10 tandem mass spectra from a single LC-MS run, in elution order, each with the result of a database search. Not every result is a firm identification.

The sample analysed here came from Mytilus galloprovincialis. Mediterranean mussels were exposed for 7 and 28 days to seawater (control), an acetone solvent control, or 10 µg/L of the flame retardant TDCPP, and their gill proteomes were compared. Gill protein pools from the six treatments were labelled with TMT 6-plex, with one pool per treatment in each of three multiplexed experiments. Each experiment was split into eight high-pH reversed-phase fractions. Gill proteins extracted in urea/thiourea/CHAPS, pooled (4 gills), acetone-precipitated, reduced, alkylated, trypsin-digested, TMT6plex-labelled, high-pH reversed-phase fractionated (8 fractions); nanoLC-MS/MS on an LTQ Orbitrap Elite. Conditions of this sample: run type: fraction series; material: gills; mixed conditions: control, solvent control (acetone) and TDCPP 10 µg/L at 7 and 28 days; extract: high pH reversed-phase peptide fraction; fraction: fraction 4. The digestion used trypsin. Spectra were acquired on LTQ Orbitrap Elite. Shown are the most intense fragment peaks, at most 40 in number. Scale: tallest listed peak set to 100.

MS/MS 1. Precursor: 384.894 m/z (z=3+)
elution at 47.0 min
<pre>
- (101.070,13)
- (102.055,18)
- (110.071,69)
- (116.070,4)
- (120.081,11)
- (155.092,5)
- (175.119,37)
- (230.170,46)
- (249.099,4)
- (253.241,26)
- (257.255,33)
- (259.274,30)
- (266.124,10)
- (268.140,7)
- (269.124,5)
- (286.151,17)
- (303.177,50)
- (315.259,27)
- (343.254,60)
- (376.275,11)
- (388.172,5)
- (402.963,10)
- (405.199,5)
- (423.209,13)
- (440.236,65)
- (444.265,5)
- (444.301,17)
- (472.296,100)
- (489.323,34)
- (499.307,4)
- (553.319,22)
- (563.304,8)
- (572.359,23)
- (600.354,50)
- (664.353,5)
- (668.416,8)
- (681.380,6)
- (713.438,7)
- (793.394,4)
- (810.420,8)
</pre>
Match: (+229.16)-LEQLHQR 99%
Backbone bonds with an ion: 6 of 6; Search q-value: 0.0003; Protein match: Spectrin beta (MGAL_10B018928, A0A8B6F9T9); Residues: 437-443; Neutral mass: 1151.660 Da; Residues the ladder does not order: none
What each peak is:
- Q immonium, 101.07
- E immonium, 102.06
- H immonium, 110.07
- y1, 175.12
- tag ion, 230.17
- HQ internal, 266.12
- y2-NH3, 286.15
- y2, 303.18
- a1, 315.26
- b1, 343.25
- y3-NH3, 423.21
- y3, 440.24
- a2, 444.30
- b2, 472.30
- y4, 553.32
- a3, 572.36
- b3, 600.35
- y5-NH3, 664.35
- y5, 681.38
- b4, 713.44
- y6-NH3, 793.39
- y6, 810.42

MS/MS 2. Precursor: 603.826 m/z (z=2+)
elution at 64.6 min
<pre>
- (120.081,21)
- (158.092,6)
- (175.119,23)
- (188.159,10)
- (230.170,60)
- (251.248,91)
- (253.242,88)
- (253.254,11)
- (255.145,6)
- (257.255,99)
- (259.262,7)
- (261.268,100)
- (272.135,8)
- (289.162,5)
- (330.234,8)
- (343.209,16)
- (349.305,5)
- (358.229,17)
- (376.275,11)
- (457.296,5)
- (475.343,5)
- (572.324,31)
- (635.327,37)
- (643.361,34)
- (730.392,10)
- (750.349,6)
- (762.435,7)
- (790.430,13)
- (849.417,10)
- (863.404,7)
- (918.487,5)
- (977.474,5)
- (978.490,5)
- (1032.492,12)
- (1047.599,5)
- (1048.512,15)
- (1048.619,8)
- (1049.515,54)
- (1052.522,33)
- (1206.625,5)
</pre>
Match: (+229.16)-QVDAFQNR 99%
Backbone bonds with an ion: 7 of 7; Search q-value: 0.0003; Protein match: Uncharacterized protein (MGAL_10B028609, A0A8B6DTP8); Residues: 208-215; Neutral mass: 1205.637 Da; Residues the ladder does not order: none
What each peak is:
- F immonium, 120.08
- y1-NH3, 158.09
- y1, 175.12
- tag ion, 230.17
- y2-NH3, 272.14
- y2, 289.16
- a1, 330.23
- b1, 358.23
- b2, 457.30
- b3, 572.32
- y5, 635.33
- b4, 643.36
- y6, 750.35
- a5, 762.44
- b5, 790.43
- y7, 849.42
- b6, 918.49

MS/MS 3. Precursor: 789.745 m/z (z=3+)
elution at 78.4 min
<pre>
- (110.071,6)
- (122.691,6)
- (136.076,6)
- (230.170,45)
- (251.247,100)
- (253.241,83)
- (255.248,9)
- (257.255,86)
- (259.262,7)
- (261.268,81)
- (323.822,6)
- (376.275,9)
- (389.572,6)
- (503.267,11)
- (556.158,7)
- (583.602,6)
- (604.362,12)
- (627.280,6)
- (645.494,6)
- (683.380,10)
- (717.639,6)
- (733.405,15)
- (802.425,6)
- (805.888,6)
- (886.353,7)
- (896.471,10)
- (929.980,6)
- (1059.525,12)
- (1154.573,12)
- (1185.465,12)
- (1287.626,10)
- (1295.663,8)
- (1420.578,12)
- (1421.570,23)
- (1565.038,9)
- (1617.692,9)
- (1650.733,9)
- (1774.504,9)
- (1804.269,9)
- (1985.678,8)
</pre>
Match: (+229.16)-GTDK(+229.16)YGNNYYENNK(+229.16) 90%
Backbone bonds with an ion: 7 of 13; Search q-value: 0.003; Protein match: NADH dehydrogenase [ubiquinone] 1 alpha subcomplex subunit 12 (MGAL_10B021962, A0A8B6F1J8); Residues: 44-57; Neutral mass: 2366.213 Da; Residues the ladder does not order: G1-D3, K4-G6
What each peak is:
- Y immonium, 136.08
- tag ion, 230.17
- y1, 376.28
- b3, 503.27
- y3, 604.36
- y4, 733.41
- y5, 896.47
- y6, 1059.53
- y8, 1287.63

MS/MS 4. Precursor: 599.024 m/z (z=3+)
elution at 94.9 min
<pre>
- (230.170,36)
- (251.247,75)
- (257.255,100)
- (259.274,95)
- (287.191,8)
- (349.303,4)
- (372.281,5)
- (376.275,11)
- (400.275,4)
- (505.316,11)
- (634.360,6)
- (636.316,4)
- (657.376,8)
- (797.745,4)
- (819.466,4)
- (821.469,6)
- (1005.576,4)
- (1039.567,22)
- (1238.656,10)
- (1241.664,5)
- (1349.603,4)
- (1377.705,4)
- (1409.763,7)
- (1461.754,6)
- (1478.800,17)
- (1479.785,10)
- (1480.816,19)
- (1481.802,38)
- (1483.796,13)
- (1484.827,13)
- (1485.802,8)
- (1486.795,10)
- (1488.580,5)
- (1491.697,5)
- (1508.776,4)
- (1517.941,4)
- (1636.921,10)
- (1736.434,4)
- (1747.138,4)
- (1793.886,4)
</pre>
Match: (+229.16)-GIAGEFK(+229.16)EEK(+229.16) 90%
Backbone bonds with an ion: 6 of 9; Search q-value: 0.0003; Protein match: Splicing factor U2AF subunit (MGAL_10B034393, A0A8B6BYF1); Residues: 17-26; Neutral mass: 1794.050 Da; Residues the ladder does not order: A3-E5, F6-K7
What each peak is:
- tag ion, 230.17
- b1, 287.19
- a2, 372.28
- y1, 376.28
- b2, 400.28
- y2, 505.32
- y3, 634.36
- b5, 657.38

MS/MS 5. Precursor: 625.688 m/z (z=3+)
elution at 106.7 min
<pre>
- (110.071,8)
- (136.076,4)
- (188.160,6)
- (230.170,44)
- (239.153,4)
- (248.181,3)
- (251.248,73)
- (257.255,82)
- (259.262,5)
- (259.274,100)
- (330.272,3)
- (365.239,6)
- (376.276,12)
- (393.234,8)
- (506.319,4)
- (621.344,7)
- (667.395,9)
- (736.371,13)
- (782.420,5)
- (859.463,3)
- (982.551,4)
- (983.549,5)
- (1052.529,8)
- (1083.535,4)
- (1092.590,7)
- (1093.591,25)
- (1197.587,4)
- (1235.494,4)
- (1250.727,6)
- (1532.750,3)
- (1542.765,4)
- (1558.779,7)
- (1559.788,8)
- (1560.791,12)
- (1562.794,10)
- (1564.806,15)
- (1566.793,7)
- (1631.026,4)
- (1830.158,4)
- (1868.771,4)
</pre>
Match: (+229.16)-YLDDK(+229.16)DSGFK(+229.16) 90%
Backbone bonds with an ion: 7 of 9; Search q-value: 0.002; Protein match: alpha-L-fucosidase (MGAL_10B017145, A0A8B6GG04); Residues: 177-186; Neutral mass: 1874.042 Da; Residues the ladder does not order: S7-F9
What each peak is:
- Y immonium, 136.08
- tag ion, 230.17
- a1, 365.24
- y1, 376.28
- b1, 393.23
- b2, 506.32
- b3, 621.34
- y4, 667.40
- b4, 736.37
- y5, 782.42

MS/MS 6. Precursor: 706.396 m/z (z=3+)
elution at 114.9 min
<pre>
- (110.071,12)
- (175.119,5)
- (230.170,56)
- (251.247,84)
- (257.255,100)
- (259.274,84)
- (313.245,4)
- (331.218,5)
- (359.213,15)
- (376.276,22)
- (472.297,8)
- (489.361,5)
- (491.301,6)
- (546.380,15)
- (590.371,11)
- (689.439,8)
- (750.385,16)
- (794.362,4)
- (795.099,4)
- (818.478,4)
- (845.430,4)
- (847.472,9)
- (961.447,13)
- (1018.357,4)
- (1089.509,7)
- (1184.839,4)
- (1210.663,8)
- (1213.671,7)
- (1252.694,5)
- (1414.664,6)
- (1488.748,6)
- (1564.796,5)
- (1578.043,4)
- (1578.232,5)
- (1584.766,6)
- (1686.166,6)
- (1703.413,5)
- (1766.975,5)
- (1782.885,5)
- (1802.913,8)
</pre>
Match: (+229.16)-EIYDK(+229.16)YGEDGLK(+229.16) 99%
Backbone bonds with an ion: 7 of 11; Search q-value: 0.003; Protein match: DnaJ homolog subfamily B member 5 (MGAL_10B077170, A0A8B6FT00); Residues: 63-74; Neutral mass: 2116.166 Da; Residues the ladder does not order: Y3-D4, K5-Y6, G7-D9
What each peak is:
- tag ion, 230.17
- a1, 331.22
- b1, 359.21
- y1, 376.28
- b2, 472.30
- y2, 489.36
- y3, 546.38
- b4, 750.39
- y6, 847.47
- b6-H2O, 1252.69
Looks chimeric with: (+229.16)-IVC(+57.02)EDDQHK(+229.16)PINVEVVDK(+229.16), 4+, precursor 706.89. Ions: y2 491.30, y3 590.37, y4 689.44, y5 818.48, b6 961.45, b7 1089.51

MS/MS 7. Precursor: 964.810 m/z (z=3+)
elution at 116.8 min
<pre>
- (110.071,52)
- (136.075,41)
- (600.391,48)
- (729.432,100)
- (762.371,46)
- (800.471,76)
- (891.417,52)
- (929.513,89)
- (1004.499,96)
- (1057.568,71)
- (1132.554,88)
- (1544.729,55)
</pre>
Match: (+229.16)-ALSVEAEQYQTSSHQLESEGSNLR 90%
Backbone bonds with an ion: 10 of 23; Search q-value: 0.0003; Protein match: Fused (MGAL_10B022898, A0A8B6E5F5); Residues: 948-971; Neutral mass: 2891.408 Da; Residues the ladder does not order: A1-V4, Y9-Q10, T11-H14, S18-R24
What each peak is:
- H immonium, 110.07
- Y immonium, 136.08
- b4, 600.39
- b5, 729.43
- y7, 762.37
- b6, 800.47
- y8, 891.42
- b7, 929.51
- y9, 1004.50
- b8, 1057.57
- y10, 1132.55
- y14, 1544.73

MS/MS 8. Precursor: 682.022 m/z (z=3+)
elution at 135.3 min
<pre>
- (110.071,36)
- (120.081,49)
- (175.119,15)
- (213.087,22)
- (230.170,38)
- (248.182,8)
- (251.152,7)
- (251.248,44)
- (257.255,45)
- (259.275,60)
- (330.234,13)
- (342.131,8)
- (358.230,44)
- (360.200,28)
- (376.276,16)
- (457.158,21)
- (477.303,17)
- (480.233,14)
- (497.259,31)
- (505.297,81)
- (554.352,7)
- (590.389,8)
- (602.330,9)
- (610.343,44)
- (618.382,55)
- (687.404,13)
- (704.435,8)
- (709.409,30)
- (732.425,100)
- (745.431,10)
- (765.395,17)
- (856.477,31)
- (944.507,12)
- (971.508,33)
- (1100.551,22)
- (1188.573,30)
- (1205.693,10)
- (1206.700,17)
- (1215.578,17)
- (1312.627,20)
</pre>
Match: (+229.16)-QFLNPDEDFVLHGQR 99%
Backbone bonds with an ion: 13 of 14; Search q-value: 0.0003; Protein match: Uncharacterized protein (MGAL_10B043929, A0A8B6GYH4); Residues: 9-23; Neutral mass: 2043.044 Da; Residues the ladder does not order: G13-Q14
What each peak is:
- H immonium, 110.07
- F immonium, 120.08
- y1, 175.12
- PD internal, 213.09
- tag ion, 230.17
- LH internal, 251.15
- a1, 330.23
- PDE internal, 342.13
- b1, 358.23
- y3, 360.20
- PDED internal, 457.16
- a2, 477.30
- y4-NH3, 480.23
- y4, 497.26
- b2, 505.30
- a3, 590.39
- y5, 610.34
- b3, 618.38
- a4, 704.44
- y6, 709.41
- b4, 732.43
- y7, 856.48
- b6, 944.51
- y8, 971.51
- y9, 1100.55
- b8, 1188.57
- y10, 1215.58
- y11, 1312.63

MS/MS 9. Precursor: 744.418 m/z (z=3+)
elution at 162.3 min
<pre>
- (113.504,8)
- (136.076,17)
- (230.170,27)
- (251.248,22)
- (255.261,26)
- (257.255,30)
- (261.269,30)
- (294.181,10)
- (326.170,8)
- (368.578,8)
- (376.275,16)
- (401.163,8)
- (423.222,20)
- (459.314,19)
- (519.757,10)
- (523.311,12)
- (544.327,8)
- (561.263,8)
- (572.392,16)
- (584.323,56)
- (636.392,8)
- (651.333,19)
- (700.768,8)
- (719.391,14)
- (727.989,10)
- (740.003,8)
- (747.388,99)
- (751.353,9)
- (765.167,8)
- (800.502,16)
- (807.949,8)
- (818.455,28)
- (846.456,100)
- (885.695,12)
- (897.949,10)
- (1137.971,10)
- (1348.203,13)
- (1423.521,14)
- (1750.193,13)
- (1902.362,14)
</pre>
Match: (+229.16)-GPAEYVPPVEVEVIM(+15.99)K(+229.16) 90%
Backbone bonds with an ion: 6 of 15; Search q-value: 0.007; Protein match: Major vault protein (MGAL_10B062589, A0A8B6C847); Residues: 364-379; Neutral mass: 2230.232 Da; Residues the ladder does not order: G1-E4, P7-V13
What each peak is:
- Y immonium, 136.08
- tag ion, 230.17
- VPP internal, 294.18
- PVE internal, 326.17
- y1, 376.28
- PPVE internal, 423.22
- y2-CH4SO, 459.31
- y2, 523.31
- b4, 584.32
- y3, 636.39
- PPVEVE internal, 651.33
- a5, 719.39
- b5, 747.39
- y5-CH4SO, 800.50
- a6, 818.46
- b6, 846.46

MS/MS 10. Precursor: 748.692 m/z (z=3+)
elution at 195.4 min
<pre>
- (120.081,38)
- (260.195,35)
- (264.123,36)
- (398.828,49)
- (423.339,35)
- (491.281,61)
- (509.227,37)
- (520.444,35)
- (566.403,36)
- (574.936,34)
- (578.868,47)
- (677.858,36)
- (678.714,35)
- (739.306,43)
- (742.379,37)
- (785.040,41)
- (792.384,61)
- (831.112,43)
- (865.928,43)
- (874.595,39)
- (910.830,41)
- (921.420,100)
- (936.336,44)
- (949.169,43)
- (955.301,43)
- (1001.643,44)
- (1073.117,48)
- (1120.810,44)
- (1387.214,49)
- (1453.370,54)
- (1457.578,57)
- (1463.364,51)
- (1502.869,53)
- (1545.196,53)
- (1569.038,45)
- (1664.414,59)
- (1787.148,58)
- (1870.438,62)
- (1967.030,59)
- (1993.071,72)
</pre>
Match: (+229.16)-GGFWDEFEQLQQM(+15.99)EVR 60%
Neutral mass: 2243.054 Da
What each peak is:
- F immonium, 120.08
- b3, 491.28
- y6-CH4SO, 742.38
- b5, 792.38
- b6, 921.42